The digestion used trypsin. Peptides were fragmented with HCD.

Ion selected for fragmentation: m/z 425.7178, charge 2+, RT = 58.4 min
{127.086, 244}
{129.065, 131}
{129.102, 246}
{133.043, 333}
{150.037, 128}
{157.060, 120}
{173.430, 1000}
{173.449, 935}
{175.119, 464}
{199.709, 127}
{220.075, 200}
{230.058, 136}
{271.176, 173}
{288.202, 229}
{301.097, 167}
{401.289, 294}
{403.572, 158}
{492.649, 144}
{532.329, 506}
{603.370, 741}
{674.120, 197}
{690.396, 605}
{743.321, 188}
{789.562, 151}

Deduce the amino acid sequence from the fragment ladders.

Since the precursor at m/z 425.7178 has charge 2+, its neutral mass is 849.421 Da.

y-ion series, C-terminus onward, starting at 19.018 (water plus a proton):
y1 175.119: +156.101 = R
y2 288.202: +113.083 = L/I
y3 401.289: +113.087 = L/I
y4 532.329: +131.040 = M
y5 603.370: +71.041 = A
y6 690.396: +87.026 = S
Remainder from the last y ion to MH+: 160.03 = C(+57.02)

Matched peptide: C[Carbamidomethyl]SAMILR. Calculated mass: 849.420 Da. The mass differences alone cannot distinguish L from I.

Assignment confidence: very high, 99%
Peak labels: 175.12 -> y1; 288.20 -> y2; 401.29 -> y3; 532.33 -> y4; 603.37 -> y5; 690.40 -> y6; 271.18 -> y2-NH3; 230.06 -> b2-H2O; 301.10 -> b3-H2O; 133.04 -> a1; 220.08 -> a2